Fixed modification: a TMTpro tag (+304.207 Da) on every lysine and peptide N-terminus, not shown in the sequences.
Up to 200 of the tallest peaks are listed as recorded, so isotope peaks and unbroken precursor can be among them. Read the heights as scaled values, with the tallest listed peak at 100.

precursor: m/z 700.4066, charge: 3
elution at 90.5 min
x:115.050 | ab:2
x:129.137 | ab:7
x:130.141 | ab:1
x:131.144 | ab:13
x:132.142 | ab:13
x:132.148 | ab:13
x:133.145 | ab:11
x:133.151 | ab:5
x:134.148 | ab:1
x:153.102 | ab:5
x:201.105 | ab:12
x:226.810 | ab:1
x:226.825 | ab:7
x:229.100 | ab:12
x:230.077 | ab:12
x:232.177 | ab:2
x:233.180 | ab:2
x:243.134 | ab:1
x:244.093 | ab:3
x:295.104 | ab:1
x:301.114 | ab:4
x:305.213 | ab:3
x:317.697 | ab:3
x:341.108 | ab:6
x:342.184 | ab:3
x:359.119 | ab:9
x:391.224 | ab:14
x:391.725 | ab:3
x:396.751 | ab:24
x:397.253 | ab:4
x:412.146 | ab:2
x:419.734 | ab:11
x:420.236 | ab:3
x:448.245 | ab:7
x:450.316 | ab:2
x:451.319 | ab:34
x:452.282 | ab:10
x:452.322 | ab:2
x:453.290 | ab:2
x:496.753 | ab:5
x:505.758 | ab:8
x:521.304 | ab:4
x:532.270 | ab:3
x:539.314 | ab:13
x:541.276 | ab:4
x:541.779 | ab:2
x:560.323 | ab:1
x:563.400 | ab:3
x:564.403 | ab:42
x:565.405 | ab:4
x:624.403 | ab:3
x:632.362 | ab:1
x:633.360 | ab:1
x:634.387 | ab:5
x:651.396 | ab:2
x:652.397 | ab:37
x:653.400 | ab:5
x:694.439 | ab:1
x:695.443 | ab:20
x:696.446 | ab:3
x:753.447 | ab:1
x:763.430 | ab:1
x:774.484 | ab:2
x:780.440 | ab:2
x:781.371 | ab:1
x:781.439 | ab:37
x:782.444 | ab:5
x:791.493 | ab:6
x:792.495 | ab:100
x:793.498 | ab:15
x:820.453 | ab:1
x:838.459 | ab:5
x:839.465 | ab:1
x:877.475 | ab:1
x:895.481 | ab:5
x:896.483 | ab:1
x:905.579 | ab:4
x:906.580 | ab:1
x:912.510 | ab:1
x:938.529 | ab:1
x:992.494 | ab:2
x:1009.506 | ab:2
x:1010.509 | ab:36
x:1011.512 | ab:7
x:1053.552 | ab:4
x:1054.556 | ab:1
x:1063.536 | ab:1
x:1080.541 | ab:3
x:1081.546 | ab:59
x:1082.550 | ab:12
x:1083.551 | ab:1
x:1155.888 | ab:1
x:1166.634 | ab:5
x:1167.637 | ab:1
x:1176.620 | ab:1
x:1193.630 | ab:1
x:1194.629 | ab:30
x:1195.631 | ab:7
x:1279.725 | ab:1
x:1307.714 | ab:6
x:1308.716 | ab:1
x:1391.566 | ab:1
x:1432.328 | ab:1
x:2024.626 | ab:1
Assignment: FSLEGGDALIPMLK (prob. 99%)
Theoretical neutral mass: 2098.1993 Da
Precursor error: -0.7 ppm
Explained intensity: 85%
Bonds covered: 13 of 13
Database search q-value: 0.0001
Order taken from the database: none
Peak assignments: y1+ (451.319), y2+ (564.403), y3+ (695.443), y4+ (792.495), y4++ (396.751), y5+ (905.579), b1+ (452.282), b2+ (539.314), b3+ (652.397), b4+ (781.439), b5+ (838.459), b6+ (895.481), b7+ (1010.509), b8+ (1081.546), b9+ (1194.629), b10+ (1307.714), y4-H2O+ (774.484), b2-H2O+ (521.304), b3-H2O+ (634.387), b4-H2O+ (763.430), b5-H2O+ (820.453), b6-H2O+ (877.475), b7-H2O+ (992.494), b8-H2O+ (1063.536), b9-H2O+ (1176.620), a3+ (624.403), a4+ (753.447), a8+ (1053.552), a9+ (1166.634), a10+ (1279.725), internal GG (115.050), internal PM-CO (201.105), internal PM (229.100), internal GGD (230.077), internal LE (243.134), internal EGG (244.093), internal GGDA (301.114), internal IPM (342.184), internal EGGD (359.119), cleaved tag (305.213), reporter ion (129.137), reporter ion (130.141), reporter ion (131.144), reporter ion (132.142), reporter ion (132.148), reporter ion (133.145), reporter ion (133.151), reporter ion (134.148), y4++ isotope (397.253), y1+ isotope (452.322), y2+ isotope (565.405), b3+ isotope (653.400), y3+ isotope (696.446), b4+ isotope (782.444), y4+ isotope (793.498), b5+ isotope (839.465), b6+ isotope (896.483), y5+ isotope (906.580), b7+ isotope (1011.512), a8+ isotope (1054.556), b8+ isotope (1082.550), b8+ 2nd isotope (1083.551), a9+ isotope (1167.637), b9+ isotope (1195.631), b10+ isotope (1308.716)

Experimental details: Proteolytic enzyme: trypsin. Note that the instrument was Orbitrap Fusion Lumos.